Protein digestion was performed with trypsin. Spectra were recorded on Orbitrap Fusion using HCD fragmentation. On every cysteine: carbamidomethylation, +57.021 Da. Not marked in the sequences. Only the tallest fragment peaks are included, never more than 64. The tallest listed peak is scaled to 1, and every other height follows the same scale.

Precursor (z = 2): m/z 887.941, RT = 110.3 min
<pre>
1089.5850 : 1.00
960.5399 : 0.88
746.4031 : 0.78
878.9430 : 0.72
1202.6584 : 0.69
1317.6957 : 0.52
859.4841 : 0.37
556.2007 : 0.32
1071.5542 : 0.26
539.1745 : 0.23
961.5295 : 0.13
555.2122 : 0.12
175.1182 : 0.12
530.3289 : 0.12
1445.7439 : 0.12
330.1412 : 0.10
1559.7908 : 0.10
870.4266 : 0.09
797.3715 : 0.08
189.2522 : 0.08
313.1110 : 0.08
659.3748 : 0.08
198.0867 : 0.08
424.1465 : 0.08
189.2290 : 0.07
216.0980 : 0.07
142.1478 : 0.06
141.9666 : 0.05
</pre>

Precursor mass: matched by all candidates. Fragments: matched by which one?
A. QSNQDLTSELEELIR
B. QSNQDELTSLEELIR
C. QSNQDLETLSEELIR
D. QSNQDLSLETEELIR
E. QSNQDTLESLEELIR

Option: C; peptide: QSNQDLETLSEELIR.

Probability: 99%
Annotation:
y1 175.1182
b2-H2O 198.0867
b2 216.0980
b3-NH3 313.1110
b3 330.1412
y4 530.3289
b5-H2O 555.2122
b5-NH3 556.2007
y5 659.3748
y6 746.4031
y7 859.4841
precursor-H2O^2+ 878.9430
y8 960.5399
y9-H2O 1071.5542
y9 1089.5850
y10 1202.6584
y11 1317.6957
y12 1445.7439
y13 1559.7908